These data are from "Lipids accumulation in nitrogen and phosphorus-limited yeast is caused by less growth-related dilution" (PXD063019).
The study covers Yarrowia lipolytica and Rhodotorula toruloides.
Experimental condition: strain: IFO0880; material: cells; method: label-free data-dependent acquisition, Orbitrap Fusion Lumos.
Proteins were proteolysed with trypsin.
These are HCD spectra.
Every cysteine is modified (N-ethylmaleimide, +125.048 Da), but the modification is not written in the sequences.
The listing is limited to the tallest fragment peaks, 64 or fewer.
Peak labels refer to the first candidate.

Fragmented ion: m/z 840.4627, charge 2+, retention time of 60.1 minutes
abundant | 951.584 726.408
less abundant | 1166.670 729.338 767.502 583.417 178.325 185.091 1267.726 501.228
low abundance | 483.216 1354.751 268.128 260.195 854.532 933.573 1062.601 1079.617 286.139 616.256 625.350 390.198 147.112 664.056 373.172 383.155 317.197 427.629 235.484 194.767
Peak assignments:
ion	m/z
y1	147.112
internal-PS	185.091
y2	260.195
internal-PST-H2O	268.128
internal-PST	286.139
internal-PSTS	373.172
internal-PSTSQ	501.228
y5	583.417
y12-H2O++	625.350
y14++	726.408
b7	729.338
y7	767.502
y8	854.532
y9-H2O	933.573
y9	951.584
y10-NH3	1062.601
y11	1166.670
y12	1267.726
y13	1354.751
ID: IDPSTSQPSPSPLILK
Match probability: 0.99
PTMs: none
Theoretical neutral mass: 1678.9142 Da
Precursor mass error: -2.0 ppm
Bonds covered: 10 of 15
Order not fixed by the main ion series: I1-D2, S6-Q7, P10-S11, P12-I14